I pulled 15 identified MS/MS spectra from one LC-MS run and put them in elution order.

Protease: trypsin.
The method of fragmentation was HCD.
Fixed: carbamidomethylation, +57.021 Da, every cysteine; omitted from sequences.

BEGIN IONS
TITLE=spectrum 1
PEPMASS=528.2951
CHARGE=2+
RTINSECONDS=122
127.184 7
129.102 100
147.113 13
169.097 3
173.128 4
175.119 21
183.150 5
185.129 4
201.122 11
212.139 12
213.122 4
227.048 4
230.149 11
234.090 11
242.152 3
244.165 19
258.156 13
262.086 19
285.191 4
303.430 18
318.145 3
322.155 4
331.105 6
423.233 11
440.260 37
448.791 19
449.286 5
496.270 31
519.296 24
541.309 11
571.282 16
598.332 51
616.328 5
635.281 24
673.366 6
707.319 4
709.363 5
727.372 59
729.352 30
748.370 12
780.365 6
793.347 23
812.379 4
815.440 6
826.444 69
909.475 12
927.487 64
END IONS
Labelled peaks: y1 +R 175.119, y4 +PPA 440.260, y5 +T 541.309, y6 +G 598.332, y7 +E 727.372, y8 +V 826.444, y9 +T 927.487, b2 +KT 230.149, b6 616.328, y4-NH3 423.233, y7-H2O 709.363, y9-H2O 909.475, b2-H2O 212.139, b2-NH3 213.122, parent-H2O²⁺ 519.296, int. PA 169.097, int. TV-CO 173.128, int. TV 201.122
Rank 1: KTVEGTPPAR
Match confidence: 0.99

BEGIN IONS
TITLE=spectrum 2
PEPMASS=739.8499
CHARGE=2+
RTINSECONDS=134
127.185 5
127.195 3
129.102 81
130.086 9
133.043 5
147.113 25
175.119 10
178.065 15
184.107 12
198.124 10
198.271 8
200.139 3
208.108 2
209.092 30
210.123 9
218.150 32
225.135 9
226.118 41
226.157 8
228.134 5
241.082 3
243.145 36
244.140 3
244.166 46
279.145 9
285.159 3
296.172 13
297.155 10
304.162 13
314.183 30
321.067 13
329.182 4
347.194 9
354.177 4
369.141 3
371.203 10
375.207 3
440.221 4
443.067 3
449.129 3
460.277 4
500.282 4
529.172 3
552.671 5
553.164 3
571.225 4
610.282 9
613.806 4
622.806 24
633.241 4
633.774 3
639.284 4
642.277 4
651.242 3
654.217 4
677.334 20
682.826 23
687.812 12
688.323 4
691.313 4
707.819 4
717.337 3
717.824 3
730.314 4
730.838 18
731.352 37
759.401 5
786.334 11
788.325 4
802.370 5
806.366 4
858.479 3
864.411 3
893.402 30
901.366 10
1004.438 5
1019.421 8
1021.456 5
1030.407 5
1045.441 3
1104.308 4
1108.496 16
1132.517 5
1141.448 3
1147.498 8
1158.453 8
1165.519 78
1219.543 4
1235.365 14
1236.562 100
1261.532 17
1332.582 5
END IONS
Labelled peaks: y1 +K 147.113, y2 +A 218.150, y3 +E 347.194, y4 +L 460.277, y6 +GC 677.334, y7 +E 806.366, y8 +S 893.402, y9 +Q 1021.456, y10 +S 1108.496, y11 +G 1165.519, y12 +A 1236.562, y13²⁺ +K 682.826, b2 +NK 243.145, b3 +A 314.183, b4 +G 371.203, b8 802.370, b10 +GC 1019.421, b11 +L 1132.517, b12 +E 1261.532, b13 +A 1332.582, y1-H2O 129.102, y1-NH3 130.086, y2-H2O 200.139, y3-H2O 329.182, y9-NH3 1004.438, y11-H2O 1147.498, y12-NH3 1219.543, b2-H2O 225.135, b2-NH3 226.118, b3-H2O 296.172, b3-NH3 297.155, b4-NH3 354.177, b5-H2O 440.221, parent-H2O²⁺ 730.838, imm(C(cam)) 133.043
Rank 1: NKAGSQSEGCLEAK
Match confidence: 0.99

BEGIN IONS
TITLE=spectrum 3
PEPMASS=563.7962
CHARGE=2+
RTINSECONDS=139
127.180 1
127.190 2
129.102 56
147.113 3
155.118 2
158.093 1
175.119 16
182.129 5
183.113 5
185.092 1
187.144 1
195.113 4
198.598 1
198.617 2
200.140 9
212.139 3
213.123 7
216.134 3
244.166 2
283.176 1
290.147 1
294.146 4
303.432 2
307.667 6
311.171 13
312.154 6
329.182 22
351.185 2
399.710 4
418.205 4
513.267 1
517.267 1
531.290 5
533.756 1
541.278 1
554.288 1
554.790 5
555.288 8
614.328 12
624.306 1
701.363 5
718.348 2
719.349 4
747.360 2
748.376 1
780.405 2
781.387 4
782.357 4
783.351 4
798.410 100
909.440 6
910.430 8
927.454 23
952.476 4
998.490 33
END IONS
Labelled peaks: y1 +R 175.119, y2 +D 290.147, y3 +Q 418.205, y4 +V 517.267, y5 +P 614.328, y5²⁺ 307.667, y6 +S 701.363, y6²⁺ 351.185, y7 +P 798.410, y7²⁺ 399.710, y8 +E 927.454, y9 +A 998.490, b2 +KA 200.140, b3 +E 329.182, b5 +PS 513.267, b9 952.476, y1-NH3 158.093, y7-H2O 780.405, y7-NH3 781.387, y8-H2O 909.440, y8-NH3 910.430, b2-H2O 182.129, b2-NH3 183.113, b3-H2O 311.171, b3-NH3 312.154, parent-H2O²⁺ 554.790, parent-NH3²⁺ 555.288, int. PS 185.092
Rank 1: KAEPSPVQDR
Match confidence: 0.99

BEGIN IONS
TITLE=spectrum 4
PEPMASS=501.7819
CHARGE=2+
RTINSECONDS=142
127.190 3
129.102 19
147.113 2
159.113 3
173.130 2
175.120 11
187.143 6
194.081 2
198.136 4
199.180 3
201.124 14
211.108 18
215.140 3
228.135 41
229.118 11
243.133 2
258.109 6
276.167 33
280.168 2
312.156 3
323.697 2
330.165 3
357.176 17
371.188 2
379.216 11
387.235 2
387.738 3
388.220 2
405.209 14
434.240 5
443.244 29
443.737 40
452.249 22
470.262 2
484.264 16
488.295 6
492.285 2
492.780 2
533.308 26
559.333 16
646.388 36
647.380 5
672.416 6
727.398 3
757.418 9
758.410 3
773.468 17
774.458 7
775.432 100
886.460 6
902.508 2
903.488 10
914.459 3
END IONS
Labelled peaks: y1 +R 175.120, y2 +T 276.167, y3 +E 405.209, y4 +K 533.308, y5 +L 646.388, y5²⁺ 323.697, y6 +E 775.432, y6²⁺ 388.220, y7 +Q 903.488, y7²⁺ 452.249, b2 +VQ 228.135, b3 +E 357.176, b4 +L 470.262, b6 +KE 727.398, y6-H2O 757.418, y6-NH3 758.410, y6-H2O²⁺ 379.216, y7-NH3 886.460, y7-H2O²⁺ 443.244, y7-NH3²⁺ 443.737, b2-NH3 211.108, parent-H2O²⁺ 492.780, int. EL-CO 215.140, int. EL 243.133, int. QE 258.109
Rank 1: VQELKETR
Match confidence: 0.99

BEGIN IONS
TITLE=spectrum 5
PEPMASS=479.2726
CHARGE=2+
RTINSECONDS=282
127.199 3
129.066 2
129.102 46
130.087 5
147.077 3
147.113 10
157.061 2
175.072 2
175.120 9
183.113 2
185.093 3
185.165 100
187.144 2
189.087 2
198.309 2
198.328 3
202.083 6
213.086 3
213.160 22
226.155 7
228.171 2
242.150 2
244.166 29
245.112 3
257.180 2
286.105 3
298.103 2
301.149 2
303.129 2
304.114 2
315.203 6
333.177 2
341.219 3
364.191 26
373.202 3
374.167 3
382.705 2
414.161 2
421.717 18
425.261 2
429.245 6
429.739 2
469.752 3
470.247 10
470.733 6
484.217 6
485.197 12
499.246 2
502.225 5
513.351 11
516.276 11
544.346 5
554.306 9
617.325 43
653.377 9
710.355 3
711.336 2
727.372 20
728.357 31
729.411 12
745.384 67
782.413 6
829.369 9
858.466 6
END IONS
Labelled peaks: y1 +K 147.113, y2 +P 244.166, y3 +A 315.203, y4 +N 429.245, y5 +S 516.276, y6 +T 617.325, y7 +Q 745.384, y8 +I 858.466, y8²⁺ 429.739, b2 +VI 213.160, b3 +Q 341.219, y1-H2O 129.102, y1-NH3 130.087, y2-H2O 226.155, y5-NH3 499.246, y7-H2O 727.372, y7-NH3 728.357, y7-H2O²⁺ 364.191, a2 185.165, int. TS 189.087, int. SN 202.083, int. IQ 242.150, int. TSN 303.129, int. TSNA 374.167
Rank 1: VIQTSNAPK
Match confidence: 0.99

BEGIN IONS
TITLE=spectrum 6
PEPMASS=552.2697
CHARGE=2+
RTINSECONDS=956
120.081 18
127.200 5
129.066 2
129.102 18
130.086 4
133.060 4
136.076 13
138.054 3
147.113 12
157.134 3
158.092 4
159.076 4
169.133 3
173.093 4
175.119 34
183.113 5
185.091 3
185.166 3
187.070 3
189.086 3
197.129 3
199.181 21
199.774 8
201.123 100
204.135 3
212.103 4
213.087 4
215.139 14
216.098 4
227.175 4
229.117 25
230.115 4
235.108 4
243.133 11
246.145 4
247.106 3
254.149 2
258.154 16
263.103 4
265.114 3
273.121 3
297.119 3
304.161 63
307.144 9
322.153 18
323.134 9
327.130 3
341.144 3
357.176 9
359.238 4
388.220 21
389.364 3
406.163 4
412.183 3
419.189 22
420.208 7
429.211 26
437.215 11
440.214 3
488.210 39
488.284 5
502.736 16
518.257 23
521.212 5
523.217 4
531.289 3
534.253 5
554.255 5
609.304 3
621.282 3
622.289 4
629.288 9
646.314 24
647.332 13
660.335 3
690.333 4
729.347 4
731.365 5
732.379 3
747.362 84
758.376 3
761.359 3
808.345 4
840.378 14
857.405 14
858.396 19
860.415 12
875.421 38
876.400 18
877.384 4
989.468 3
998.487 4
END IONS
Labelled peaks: y1 +R 175.119, y2 +E 304.161, y3 +D 419.189, y4 +V 518.257, y5 +Q 646.314, y6 +T 747.362, y7 +Q 875.421, b2 +DL 229.117, b3 +Q 357.176, y1-NH3 158.092, y5-NH3 629.288, y6-H2O 729.347, y7-H2O 857.405, y7-NH3 858.396, y7-H2O²⁺ 429.211, b4-H2O 440.214, a2 201.123, int. QT-H2O 212.103, int. QT 230.115
Rank 1: DLQTQVDER
Match confidence: 0.99

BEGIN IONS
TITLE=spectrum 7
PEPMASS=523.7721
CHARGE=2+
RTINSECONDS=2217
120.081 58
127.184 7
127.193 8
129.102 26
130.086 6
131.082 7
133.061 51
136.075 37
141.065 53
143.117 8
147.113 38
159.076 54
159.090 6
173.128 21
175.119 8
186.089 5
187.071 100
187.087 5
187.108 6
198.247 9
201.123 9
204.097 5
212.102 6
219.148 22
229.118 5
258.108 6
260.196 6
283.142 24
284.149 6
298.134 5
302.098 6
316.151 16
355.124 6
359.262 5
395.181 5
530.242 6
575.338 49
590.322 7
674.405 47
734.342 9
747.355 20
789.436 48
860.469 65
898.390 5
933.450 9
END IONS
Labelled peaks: y1 +K 147.113, y2 +I 260.196, y3 +V 359.262, y5 +SE 575.338, y6 +V 674.405, y7 +D 789.436, y8 +A 860.469, b2 +AD 187.071, b3 +A 258.108, y1-H2O 129.102, y1-NH3 130.086, b4-H2O 355.124, a2 159.076, int. VS 187.108, int. EV-CO 201.123, int. EV 229.118, int. DAD 302.098, int. VSE 316.151
Rank 1: ADADVSEVIK
Match confidence: 0.99

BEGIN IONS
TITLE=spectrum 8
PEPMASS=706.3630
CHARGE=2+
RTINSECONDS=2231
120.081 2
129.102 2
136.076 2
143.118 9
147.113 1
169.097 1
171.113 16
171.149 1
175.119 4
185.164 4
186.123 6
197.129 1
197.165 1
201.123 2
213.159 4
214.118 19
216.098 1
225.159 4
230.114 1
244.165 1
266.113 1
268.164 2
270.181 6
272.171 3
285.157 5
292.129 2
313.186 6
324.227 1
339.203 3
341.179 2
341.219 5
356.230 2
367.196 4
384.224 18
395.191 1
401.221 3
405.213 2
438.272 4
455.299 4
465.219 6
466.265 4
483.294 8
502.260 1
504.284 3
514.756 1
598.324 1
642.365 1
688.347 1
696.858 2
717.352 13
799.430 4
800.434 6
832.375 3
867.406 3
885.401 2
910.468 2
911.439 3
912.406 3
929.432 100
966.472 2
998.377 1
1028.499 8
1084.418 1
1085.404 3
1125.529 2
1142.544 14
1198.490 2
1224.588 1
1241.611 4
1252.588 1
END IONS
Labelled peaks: y1 +R 175.119, y4 +TPE 502.260, y6 +TN 717.352, y7 +D 832.375, y8 +P 929.432, y8²⁺ 465.219, y9 +V 1028.499, y9²⁺ 514.756, y10 +N 1142.544, y11 +V 1241.611, b2 +AV 171.113, b3 +V 270.181, b4 +N 384.224, b5 +V 483.294, b9 910.468, y8-NH3 912.406, y11-NH3 1224.588, b4-NH3 367.196, b5-NH3 466.265, a2 143.118, a4 356.230, a5 455.299, int. VN-CO 186.123, int. VP 197.129, int. VN 214.118, int. TN 216.098, int. VVN 313.186
Rank 1: AVVNVPDTNTPER
Match confidence: 0.99

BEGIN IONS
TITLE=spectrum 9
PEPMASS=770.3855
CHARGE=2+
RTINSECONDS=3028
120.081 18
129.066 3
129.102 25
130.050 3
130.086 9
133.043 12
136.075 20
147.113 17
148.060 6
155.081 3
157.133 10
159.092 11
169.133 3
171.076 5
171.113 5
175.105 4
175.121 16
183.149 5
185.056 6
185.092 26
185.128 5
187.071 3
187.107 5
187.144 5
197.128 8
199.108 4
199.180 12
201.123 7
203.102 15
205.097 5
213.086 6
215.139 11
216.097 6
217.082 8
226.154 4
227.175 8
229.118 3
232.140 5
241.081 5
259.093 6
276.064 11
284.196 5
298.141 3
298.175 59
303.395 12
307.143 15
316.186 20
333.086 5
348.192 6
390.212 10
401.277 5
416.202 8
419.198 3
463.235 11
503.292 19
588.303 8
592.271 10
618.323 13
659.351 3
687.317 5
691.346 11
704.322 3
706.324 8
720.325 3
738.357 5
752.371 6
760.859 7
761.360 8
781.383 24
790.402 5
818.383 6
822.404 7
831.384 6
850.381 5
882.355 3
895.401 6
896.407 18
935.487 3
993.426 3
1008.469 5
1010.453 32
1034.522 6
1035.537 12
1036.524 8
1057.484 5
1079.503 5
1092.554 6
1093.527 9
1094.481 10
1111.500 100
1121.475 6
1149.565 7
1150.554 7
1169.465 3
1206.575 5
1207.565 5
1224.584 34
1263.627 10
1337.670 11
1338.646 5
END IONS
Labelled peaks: y1 +R 175.121, y3 +SQ 390.212, y4 +L 503.292, y5 +D 618.323, y6 +Y 781.383, y7 +D 896.407, y8 +N 1010.453, y9 +T 1111.500, y10 +I 1224.584, y11 +L 1337.670, b2 +TT 203.102, b3 +L 316.186, b10 1150.554, y8-NH3 993.426, y9-NH3 1094.481, y10-H2O 1206.575, y10-NH3 1207.565, b2-H2O 185.092, b3-H2O 298.175, a2 175.105, int. TL-CO 187.144, int. TL-H2O 197.128, int. LI-CO 199.180, int. LS 201.123, int. TL 215.139, int. TN 216.097, int. LI 227.175, int. DL 229.118, imm(Y) 136.075
Rank 1: TTLITNDYDLSQR
Match confidence: 0.99
Likely co-fragmented peptide: CDGGGGPFVVEGVCK (2+, m/z 769.35): y1 147.113, b2 276.064, y2 307.143, b3 333.086, y4 463.235, y5 592.271, y6 691.346

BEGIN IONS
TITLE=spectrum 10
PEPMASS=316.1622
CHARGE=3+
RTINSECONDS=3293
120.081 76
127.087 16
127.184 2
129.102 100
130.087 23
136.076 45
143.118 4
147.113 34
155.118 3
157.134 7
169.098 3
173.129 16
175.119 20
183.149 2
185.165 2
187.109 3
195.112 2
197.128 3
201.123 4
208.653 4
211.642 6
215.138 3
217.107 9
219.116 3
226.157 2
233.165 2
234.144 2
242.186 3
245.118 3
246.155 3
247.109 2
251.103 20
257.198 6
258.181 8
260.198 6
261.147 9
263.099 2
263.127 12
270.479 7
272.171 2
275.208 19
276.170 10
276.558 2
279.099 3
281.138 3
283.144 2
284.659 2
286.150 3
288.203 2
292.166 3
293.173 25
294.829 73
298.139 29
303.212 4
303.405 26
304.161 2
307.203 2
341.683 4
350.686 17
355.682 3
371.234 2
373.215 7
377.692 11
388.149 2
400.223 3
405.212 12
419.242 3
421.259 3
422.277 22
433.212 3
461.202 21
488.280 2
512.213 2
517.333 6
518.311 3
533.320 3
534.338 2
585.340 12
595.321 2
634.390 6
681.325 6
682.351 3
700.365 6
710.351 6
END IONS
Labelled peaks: y1 +K 147.113, y2 +K 275.208, y3 +F 422.277, y3²⁺ 211.642, y4 +Y 585.340, y4²⁺ 293.173, y5 +D 700.365, y5²⁺ 350.686, y6²⁺ +V 400.223, b2 +M[+15.9949]V 247.109, y1-H2O 129.102, y1-NH3 130.087, y2-H2O 257.198, y2-NH3 258.181, y4-NH3²⁺ 284.659, y5-H2O 682.351, y5-H2O²⁺ 341.683, b3-CH4SO 298.139, b4-CH4SO 461.202, a2 219.116, parent-CH4SO³⁺ 294.829, imm(F) 120.081, imm(Y) 136.076
Rank 1: M[+15.9949]VDYFKK
Match confidence: 0.99

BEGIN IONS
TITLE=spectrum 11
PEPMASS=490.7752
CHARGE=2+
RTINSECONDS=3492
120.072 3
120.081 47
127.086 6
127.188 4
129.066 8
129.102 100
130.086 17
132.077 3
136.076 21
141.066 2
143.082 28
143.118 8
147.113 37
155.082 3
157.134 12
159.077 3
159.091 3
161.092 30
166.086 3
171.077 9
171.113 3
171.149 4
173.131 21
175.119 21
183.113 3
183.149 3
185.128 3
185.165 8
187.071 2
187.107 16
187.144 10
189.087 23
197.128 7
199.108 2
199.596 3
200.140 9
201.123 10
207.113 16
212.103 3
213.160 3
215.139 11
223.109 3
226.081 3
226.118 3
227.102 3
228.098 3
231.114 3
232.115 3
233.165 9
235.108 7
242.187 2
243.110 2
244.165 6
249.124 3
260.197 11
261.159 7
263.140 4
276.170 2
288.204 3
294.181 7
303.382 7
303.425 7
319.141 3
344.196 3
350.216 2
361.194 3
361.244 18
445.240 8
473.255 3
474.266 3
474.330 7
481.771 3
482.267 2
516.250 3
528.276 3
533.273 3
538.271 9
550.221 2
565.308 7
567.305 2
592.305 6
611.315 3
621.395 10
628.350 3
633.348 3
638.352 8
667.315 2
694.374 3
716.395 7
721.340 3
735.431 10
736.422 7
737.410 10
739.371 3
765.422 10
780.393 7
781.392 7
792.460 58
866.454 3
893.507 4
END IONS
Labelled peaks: y1 +K 147.113, y2 +L 260.197, y3 +T 361.244, y4 +L 474.330, y5 +F 621.395, y6 +N 735.431, y7 +G 792.460, y8 +T 893.507, b2 +ST 189.087, y1-H2O 129.102, y1-NH3 130.086, y2-H2O 242.187, b2-H2O 171.077, b3-H2O 228.098, a2 161.092, parent-H2O²⁺ 481.771, int. GNF 319.141, imm(F) 120.081
Rank 1: STGNFLTLK
Match confidence: 0.99

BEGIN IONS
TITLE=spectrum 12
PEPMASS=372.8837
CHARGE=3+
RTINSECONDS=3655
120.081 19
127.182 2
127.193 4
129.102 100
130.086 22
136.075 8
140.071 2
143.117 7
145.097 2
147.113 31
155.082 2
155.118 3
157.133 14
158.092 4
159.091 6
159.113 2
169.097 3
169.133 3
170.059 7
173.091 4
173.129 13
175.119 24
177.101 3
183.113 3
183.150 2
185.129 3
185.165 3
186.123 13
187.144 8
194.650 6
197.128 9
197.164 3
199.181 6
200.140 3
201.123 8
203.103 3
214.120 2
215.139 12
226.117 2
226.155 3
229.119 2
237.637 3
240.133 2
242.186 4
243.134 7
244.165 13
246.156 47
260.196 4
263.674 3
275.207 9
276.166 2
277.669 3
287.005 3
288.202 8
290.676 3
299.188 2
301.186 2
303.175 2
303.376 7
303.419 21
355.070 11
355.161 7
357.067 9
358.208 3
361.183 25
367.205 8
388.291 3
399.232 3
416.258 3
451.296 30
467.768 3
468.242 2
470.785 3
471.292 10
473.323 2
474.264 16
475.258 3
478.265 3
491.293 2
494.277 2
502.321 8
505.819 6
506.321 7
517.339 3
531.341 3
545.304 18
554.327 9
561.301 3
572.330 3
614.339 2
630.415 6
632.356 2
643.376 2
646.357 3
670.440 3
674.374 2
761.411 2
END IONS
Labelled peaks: y1 +R 175.119, y2 +A 246.156, y3 +D 361.183, y4 +L 474.264, y4²⁺ 237.637, y5 +A 545.304, y6 +T 646.357, b2 +KA 200.140, b3 +T 301.186, b4 +G 358.208, b5 +L 471.292, b7 +TA 643.376, y1-NH3 158.092, b2-NH3 183.113, b6-H2O 554.327, b6-H2O²⁺ 277.669, parent-NH3³⁺ 367.205
Rank 1: KATGLTALDAR
Match confidence: 0.99

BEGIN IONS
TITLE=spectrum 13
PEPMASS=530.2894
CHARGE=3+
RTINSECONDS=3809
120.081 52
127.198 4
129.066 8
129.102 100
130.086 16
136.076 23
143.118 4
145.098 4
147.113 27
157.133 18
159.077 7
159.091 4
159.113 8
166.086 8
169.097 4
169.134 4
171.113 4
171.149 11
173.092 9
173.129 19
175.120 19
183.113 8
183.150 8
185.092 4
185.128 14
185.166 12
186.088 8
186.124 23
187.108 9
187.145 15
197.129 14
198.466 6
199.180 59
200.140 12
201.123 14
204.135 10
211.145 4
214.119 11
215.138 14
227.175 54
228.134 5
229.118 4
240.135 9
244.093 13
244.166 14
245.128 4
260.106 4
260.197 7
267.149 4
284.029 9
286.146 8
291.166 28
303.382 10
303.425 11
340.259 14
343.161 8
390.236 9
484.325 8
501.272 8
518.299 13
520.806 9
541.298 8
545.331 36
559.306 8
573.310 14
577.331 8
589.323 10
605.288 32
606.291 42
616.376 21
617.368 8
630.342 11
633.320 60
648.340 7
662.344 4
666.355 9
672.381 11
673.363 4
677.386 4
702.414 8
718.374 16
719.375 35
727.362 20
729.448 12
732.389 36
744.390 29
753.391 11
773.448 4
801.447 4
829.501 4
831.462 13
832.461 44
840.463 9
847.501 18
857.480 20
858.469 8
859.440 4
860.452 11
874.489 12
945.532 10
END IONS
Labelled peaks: y1 +K 147.113, y2 +G 204.135, y3 +S 291.166, y4 +V 390.236, y5 +Q 518.299, y6 +D 633.320, y7 +V 732.389, b3²⁺ +KTD 173.092, b5 +IT 559.306, b6 +A 630.342, b7 +N 744.390, b8 +L 857.480, y1-H2O 129.102, y1-NH3 130.086, y2-H2O 186.124, y2-NH3 187.108, y5-NH3 501.272, b5-H2O 541.298, b7-NH3 727.362, int. VDQ 343.161
Rank 1: KTDITANLVDQVSGK
Match confidence: 0.99

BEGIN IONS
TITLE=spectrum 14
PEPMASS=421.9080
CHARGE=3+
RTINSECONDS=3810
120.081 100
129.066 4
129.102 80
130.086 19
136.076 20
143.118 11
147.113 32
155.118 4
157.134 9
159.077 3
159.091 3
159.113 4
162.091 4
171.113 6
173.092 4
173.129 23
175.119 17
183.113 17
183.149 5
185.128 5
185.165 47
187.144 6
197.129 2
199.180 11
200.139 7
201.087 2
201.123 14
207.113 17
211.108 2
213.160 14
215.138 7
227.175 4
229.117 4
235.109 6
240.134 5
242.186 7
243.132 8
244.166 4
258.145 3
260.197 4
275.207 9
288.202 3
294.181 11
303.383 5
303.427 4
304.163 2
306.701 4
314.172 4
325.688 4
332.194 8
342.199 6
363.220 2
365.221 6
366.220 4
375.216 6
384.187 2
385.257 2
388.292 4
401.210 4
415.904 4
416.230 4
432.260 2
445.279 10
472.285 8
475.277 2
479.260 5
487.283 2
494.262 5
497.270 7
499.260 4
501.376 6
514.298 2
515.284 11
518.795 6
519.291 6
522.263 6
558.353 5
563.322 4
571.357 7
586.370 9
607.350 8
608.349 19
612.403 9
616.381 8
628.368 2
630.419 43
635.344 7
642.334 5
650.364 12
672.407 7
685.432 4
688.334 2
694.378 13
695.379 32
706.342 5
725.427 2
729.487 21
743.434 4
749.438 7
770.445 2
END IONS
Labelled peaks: y1 +K 147.113, y4 +M[+15.9949]LR 563.322, y5 +S 650.364, y5²⁺ 325.688, y6 +V 749.438, y6²⁺ 375.216, y8²⁺ +SI 475.277, y9²⁺ +S 518.795, b5 515.284, y1-H2O 129.102, y1-NH3 130.086, y5-CH4SO 586.370, y6-CH4SO 685.432, y6-H2O²⁺ 366.220, b2-NH3 211.108, b4-H2O 384.187, b5-H2O 497.270, a2 200.139, parent-H2O³⁺ 415.904, parent-NH3³⁺ 416.230
Rank 1: QVSSIVSM[+15.9949]LRK
Match confidence: 0.90

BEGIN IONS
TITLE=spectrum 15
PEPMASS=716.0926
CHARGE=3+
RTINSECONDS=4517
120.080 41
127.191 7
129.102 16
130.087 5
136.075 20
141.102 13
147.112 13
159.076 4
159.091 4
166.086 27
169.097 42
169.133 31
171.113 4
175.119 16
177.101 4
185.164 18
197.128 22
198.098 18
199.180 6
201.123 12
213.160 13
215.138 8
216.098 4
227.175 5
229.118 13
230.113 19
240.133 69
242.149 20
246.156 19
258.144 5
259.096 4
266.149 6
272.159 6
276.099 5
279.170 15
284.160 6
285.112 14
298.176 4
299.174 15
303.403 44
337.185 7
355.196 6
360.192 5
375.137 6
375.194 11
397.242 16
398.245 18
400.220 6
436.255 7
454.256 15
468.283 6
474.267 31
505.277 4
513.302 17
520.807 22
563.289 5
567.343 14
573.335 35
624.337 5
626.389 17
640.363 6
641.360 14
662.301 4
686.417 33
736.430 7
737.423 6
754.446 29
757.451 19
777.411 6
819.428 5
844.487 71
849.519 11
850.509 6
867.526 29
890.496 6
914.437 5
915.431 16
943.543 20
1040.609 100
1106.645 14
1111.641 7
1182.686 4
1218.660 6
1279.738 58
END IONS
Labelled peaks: y1 +R 175.119, y2 +A 246.156, y3 +E 375.194, y4 +V 474.267, y5 +V 573.335, y6 +L 686.417, y7 +A 757.451, y8 +S 844.487, y9 +V 943.543, y10 +P 1040.609, y10²⁺ 520.807, y11 +A 1111.641, y12 +A 1182.686, y13 +P 1279.738, y13²⁺ 640.363, b2 +LQ 242.149, b4 +TG 400.220, b5 +L 513.302, b6 +Q 641.360, b7 +L 754.446, b8 +I 867.526, b11 +PAA 1106.645, b6-NH3 624.337, b7-H2O 736.430, b7-NH3 737.423, b8-H2O 849.519, b8-NH3 850.509, int. PA-CO 141.102, int. TG 159.076, int. PA 169.097, int. PV-CO 169.133, int. GL 171.113, int. LV-CO 185.164, int. PV 197.128, int. LI-CO 199.180, int. VE-CO 201.123, int. LV 213.160, int. LI 227.175, int. VE 229.118, int. QT 230.113, int. PAA 240.133, int. VSA 258.144, int. PVS-H2O 266.149, int. TGL 272.159, int. PVS 284.160, int. PAAP 337.185, int. APVS 355.196, int. PAAPV 436.255, int. PVSAL 468.283
Rank 1: LQTGLQLIPAAPVSALVVEAR
Match confidence: 0.99